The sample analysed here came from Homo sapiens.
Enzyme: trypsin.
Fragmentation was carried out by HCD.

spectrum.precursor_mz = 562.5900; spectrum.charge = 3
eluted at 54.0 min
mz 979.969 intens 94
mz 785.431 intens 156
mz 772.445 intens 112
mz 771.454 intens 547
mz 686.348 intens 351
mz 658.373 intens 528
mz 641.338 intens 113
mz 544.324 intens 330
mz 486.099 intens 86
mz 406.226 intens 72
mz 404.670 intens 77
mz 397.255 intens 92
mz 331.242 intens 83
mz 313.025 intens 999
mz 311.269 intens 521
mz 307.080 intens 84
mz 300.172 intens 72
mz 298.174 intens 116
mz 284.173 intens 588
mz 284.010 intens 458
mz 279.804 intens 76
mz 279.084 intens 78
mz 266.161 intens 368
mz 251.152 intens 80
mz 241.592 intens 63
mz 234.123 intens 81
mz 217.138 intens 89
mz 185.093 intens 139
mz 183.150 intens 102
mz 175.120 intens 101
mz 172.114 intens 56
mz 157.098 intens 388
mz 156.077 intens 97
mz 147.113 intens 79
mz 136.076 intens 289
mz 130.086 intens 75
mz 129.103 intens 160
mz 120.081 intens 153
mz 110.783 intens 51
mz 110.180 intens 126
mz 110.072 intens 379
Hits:
- SPMC[Carbamidomethyl]EYM[Oxidation]INFIHK	55%
- SPM[Oxidation]C[Carbamidomethyl]EYMINFIHK	40%
Same sequence; the site is what is uncertain.
Precursor neutral mass: 1684.748 Da
Fragment matches, assuming the first:
147.113 y_1
284.173 y_2
397.255 y_3
544.324 y_4
658.373 y_5
771.454 y_6
185.093 b_2
129.103 y_1-H2O
130.086 y_1-NH3
266.161 y_2-H2O
641.338 y_5-NH3
157.098 a_2
251.152 int(IH)
110.072 Imm-H
120.081 Imm-F
136.076 Imm-Y